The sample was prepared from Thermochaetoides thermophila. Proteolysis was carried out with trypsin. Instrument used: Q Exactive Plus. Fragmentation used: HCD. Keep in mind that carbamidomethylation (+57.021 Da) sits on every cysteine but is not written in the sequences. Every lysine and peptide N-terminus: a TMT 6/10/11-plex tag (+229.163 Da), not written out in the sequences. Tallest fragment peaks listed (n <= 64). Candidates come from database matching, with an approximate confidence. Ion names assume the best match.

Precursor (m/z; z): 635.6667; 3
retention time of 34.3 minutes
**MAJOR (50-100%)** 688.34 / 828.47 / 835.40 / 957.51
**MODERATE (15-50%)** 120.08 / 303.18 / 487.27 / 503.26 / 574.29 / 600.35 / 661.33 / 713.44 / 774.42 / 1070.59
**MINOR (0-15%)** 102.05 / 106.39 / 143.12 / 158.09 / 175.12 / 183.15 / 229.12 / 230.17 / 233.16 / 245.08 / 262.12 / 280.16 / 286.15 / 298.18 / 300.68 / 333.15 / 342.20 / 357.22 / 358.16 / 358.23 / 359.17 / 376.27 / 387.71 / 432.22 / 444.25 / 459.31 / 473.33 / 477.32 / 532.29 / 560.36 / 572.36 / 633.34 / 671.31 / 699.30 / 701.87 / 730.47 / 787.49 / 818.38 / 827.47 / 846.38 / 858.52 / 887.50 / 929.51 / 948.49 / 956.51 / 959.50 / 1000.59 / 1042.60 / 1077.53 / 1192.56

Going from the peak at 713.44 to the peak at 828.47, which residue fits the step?
For a gap of 115.03, the match is aspartate (D), with residue mass 115.03.

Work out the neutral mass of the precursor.
It is 1903.978 Da, since (m/z − 1.00728) × 3 gives that value.

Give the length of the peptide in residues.
Peptide length = 14 residues.

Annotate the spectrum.
175.12: y1 +R; 303.18: y2 +Q; 432.22: y3 +E; 503.26: y4 +A; 574.29: y5 +A; 688.34: y6 +N; 835.40: y7 +F; 948.49: y8 +I; 1077.53: y9 +E; 1192.56: y10 +D; 358.23: b1 +Q; 487.27: b2 +E; 600.35: b3 +L; 713.44: b4 +L; 828.47: b5 +D; 957.51: b6 +E; 1070.59: b7 +I; 158.09: y1-NH3; 286.15: y2-NH3; 671.31: y6-NH3; 818.38: y7-NH3; 572.36: a3; 929.51: a6; 1042.60: a7; 229.12: internal LD; 245.08: internal DE; 262.12: internal FN; 333.15: internal FNA; 342.20: internal LLD; 358.16: internal LDE; 102.05: imm(E); 120.08: imm(F); 230.17: tag ion

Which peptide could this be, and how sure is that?
QELLDEIFNAAEQR
Certainty: 99%

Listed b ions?
b1, b2, b3, b4, b5, b6 and b7.

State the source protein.
Vacuolar ATP synthase subunit e-like protein (CTHT_0012830, G0S198, Chaetomium thermophilum), residues 92 to 105.